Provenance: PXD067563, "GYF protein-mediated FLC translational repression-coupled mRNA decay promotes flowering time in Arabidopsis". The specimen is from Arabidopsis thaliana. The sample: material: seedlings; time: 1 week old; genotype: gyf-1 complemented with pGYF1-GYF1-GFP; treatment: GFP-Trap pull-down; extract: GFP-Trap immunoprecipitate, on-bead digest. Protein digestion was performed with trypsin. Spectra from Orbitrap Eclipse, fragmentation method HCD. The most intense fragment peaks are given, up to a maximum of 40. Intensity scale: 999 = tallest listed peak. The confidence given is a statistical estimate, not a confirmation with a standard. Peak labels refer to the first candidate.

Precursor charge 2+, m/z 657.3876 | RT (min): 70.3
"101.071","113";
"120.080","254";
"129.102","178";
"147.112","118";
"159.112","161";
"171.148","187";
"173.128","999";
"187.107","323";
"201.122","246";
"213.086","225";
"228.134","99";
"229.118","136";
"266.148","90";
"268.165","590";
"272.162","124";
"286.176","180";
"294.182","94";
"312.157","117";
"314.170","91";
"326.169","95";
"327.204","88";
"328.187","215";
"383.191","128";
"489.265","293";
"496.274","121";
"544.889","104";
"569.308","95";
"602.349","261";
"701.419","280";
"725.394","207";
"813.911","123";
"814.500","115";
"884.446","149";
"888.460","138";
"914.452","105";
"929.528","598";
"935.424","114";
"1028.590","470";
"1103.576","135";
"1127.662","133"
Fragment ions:
147.112 → y1
489.265 → y4
602.349 → y5
701.419 → y6
814.500 → y7
929.528 → y8
1028.590 → y9
1127.662 → y10
187.107 → b2
286.176 → b3
129.102 → y1-H2O
268.165 → b3-H2O
159.112 → a2
201.122 → int DL-CO
228.134 → int IN
229.118 → int DL
314.170 → int VVD
327.204 → int VIN
328.187 → int VDL
Assignment: VSVVDLVINVEK (99%)
Mods: none
Precursor error: +0.3 ppm
Share of listed intensity explained: 55%
Precursor neutral mass: 1312.761 Da
Stretches of unproven order: V1-S2, N9-E11